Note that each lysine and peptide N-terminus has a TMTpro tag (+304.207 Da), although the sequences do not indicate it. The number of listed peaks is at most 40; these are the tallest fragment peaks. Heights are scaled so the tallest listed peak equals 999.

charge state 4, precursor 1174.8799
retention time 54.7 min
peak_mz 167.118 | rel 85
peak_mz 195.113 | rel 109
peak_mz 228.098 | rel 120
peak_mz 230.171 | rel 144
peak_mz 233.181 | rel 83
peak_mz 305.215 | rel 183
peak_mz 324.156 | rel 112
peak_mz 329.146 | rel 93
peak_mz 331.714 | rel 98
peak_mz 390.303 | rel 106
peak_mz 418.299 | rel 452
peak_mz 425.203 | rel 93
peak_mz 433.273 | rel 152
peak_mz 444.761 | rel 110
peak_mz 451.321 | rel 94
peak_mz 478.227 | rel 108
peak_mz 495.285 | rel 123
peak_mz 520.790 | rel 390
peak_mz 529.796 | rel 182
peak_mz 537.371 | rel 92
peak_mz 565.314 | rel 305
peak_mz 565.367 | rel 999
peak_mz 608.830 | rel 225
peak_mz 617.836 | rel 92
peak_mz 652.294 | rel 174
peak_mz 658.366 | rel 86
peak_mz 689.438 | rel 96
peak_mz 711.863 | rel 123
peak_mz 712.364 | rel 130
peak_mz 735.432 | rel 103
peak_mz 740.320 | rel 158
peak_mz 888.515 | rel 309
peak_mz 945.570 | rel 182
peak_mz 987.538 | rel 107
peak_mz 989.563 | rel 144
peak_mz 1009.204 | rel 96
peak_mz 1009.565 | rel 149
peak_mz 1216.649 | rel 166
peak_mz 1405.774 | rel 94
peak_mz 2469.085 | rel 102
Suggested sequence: IFPPETSASVAATPPPSTASAPAAVNSSASADKPLSNM[Oxidation]K (60%)
Fragment matches: tag ion = 305.215, int PPE = 324.156, a1 = 390.303, b1 = 418.299, int PPET = 425.203, y1 = 451.321, a2 = 537.371, b2 = 565.367, y4-CH4SO = 735.432, b5 = 888.515, y6-CH4SO = 945.570, b6 = 989.563, y6 = 1009.565, b9-H2O = 1216.649

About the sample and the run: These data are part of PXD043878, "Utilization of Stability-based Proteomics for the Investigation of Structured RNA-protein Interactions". Source species: Homo sapiens. Sample details: strain: LNCaP; material: nuclear lysate. The digesting enzyme was trypsin. Instrument: Orbitrap Exploris 480, HCD.